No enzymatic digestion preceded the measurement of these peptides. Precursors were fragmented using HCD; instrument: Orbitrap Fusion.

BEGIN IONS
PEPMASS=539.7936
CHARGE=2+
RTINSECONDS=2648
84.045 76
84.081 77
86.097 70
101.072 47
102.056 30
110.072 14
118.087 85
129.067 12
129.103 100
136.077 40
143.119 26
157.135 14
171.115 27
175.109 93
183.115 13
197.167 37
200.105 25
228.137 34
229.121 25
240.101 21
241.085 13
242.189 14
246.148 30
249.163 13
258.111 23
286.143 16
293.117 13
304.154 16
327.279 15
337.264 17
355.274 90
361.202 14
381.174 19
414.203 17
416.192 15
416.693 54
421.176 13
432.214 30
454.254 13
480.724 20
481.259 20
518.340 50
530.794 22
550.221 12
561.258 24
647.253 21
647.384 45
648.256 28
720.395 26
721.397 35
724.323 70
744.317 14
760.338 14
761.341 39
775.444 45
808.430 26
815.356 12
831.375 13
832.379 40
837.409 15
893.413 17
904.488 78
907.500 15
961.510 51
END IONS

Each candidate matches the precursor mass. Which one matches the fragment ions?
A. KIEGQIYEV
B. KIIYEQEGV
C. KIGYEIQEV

Option B: KIIYEQEGV. b and y ions with a match: 5 for A, 15 for B and 5 for C.

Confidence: 99%
Assigned peaks: imm(E-H2O) at 84.045 | imm(K-NH3) at 84.081 | imm(L/I) at 86.097 | imm(Q) at 101.072 | imm(E) at 102.056 | y1 at 118.087 | imm(Y) at 136.077 | y2 at 175.109 | internal EQ-H2O at 240.101 | b2 at 242.189 | internal EQ at 258.111 | y3-H2O at 286.143 | internal YE at 293.117 | y3 at 304.154 | a3 at 327.279 | b3-H2O at 337.264 | b3 at 355.274 | y4-H2O at 414.203 | internal YEQ at 421.176 | y4 at 432.214 | b8++ at 481.259 | b4 at 518.340 | precursor-H2O++ at 530.794 | internal YEQE at 550.221 | y5 at 561.258 | b5 at 647.384 | y6 at 724.323 | b6 at 775.444 | y7 at 837.409 | b7 at 904.488 | b8 at 961.510